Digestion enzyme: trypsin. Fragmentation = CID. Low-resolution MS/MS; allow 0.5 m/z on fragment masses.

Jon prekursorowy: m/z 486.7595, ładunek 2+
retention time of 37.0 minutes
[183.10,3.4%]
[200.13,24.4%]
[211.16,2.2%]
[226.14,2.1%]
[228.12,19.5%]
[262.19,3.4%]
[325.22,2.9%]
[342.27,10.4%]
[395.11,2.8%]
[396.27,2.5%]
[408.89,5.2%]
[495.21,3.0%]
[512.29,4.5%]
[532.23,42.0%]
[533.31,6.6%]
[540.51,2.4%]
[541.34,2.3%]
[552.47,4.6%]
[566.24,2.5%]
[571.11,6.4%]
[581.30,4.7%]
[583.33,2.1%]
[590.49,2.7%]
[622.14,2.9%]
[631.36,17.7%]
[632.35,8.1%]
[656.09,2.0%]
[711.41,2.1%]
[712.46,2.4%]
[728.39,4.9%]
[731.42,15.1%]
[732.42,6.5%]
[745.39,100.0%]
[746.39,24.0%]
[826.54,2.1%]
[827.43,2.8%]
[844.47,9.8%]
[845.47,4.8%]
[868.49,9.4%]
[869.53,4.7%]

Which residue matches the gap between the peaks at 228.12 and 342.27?
The two peaks differ by 114.15; this matches asparagine (N), residue mass 114.04.

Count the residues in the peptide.
9 residues.

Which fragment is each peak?
m/z 262.19: y2
m/z 532.23: y5
m/z 631.36: y6
m/z 745.39: y7
m/z 228.12: b2
m/z 342.27: b3
m/z 512.29: b5
m/z 583.33: b6
m/z 711.41: b7
m/z 826.54: b8
m/z 728.39: y7-NH3
m/z 211.16: b2-NH3
m/z 325.22: b3-NH3
m/z 495.21: b5-NH3
m/z 566.24: b6-NH3
m/z 200.13: a2
m/z 533.31: y5 M+1
m/z 632.35: y6 M+1
m/z 746.39: y7 M+1

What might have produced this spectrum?
NINVAAQDK
Reliability: firm, 99%